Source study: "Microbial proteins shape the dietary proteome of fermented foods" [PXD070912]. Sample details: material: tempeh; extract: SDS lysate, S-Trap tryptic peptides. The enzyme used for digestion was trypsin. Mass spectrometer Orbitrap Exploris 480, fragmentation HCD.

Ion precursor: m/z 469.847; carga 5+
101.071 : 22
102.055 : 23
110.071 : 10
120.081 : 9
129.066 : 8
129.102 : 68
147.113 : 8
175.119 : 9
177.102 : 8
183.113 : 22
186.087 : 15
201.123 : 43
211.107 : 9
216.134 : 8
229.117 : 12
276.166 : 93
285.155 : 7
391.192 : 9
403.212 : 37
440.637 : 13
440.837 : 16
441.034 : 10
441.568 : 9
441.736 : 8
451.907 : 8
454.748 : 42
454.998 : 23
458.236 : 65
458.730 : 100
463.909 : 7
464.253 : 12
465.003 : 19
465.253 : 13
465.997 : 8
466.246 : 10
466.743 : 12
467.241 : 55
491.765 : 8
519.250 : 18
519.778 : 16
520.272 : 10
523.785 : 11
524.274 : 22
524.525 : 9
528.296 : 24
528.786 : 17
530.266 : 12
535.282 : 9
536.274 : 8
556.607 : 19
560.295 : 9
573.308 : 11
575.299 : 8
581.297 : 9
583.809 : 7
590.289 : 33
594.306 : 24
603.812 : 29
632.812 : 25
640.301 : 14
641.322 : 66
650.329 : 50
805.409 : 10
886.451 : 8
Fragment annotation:
175.119,y1
276.166,y2
391.192,y3
519.250,y4
590.289,y5
805.409,y7
403.212,y7^2
467.241,y8^2
523.785,y9^2
581.297,y10^2
229.117,b2
528.786,b10^2
650.329,b12^2
458.236,y8-H2O^2
458.730,y8-NH3^2
211.107,b2-H2O
524.274,b5-H2O
441.736,b8-H2O^2
491.765,b9-NH3^2
519.778,b10-H2O^2
520.272,b10-NH3^2
583.809,b11-H2O^2
641.322,b12-H2O^2
102.055,a1
201.123,a2
466.246,prec-H2O^5
186.087,internal GQ
216.134,internal SK
285.155,internal VGQ
101.071,imm. Q
Proposed sequence: EVGQKTKEVGQDIQSKAQDTR (99%)
Cleavages seen: 11 of 20; Observed mass: 2344.199 Da; Order taken from the database: E1-V2, G3-G10, S15-K16